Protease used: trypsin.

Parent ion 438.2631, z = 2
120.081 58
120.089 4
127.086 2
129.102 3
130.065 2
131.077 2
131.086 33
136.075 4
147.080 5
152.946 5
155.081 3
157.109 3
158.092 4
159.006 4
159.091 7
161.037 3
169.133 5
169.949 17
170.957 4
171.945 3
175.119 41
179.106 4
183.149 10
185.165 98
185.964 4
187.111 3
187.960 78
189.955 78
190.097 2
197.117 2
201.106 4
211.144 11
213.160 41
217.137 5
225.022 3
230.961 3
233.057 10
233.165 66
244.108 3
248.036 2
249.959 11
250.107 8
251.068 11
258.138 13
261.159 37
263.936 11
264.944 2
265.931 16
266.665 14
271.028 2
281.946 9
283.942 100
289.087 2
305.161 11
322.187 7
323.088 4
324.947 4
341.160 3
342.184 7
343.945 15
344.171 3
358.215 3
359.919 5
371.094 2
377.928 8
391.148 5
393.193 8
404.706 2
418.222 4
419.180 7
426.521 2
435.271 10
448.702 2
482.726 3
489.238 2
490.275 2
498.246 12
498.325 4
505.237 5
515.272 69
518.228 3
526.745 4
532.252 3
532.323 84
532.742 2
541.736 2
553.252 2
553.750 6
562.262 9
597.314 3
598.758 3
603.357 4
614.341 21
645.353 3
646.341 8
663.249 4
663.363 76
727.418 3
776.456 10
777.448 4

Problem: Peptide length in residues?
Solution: The peptide has 7 residues.

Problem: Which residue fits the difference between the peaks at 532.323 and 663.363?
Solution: The observed gap, 131.040, agrees with the residue mass of methionine (M), 131.040.

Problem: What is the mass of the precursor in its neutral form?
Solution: Using (m/z − 1.00728) × 2, the mass is 874.512 Da.

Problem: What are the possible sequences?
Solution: VIMPLFR
Probability: 0.99
Other candidates: none found

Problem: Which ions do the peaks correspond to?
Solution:
  175.119 y1
  322.187 y2
  435.271 y3
  532.323 y4
  266.665 y4++
  663.363 y5
  213.160 b2
  157.109 y1-H2O
  158.092 y1-NH3
  305.161 y2-NH3
  646.341 y5-NH3
  185.165 a2
  342.184 IMP internal
  358.215 PLF internal
  120.081 imm. F

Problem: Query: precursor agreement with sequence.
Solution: The calculated m/z comes out at 438.2622, for an error of +2.0 ppm.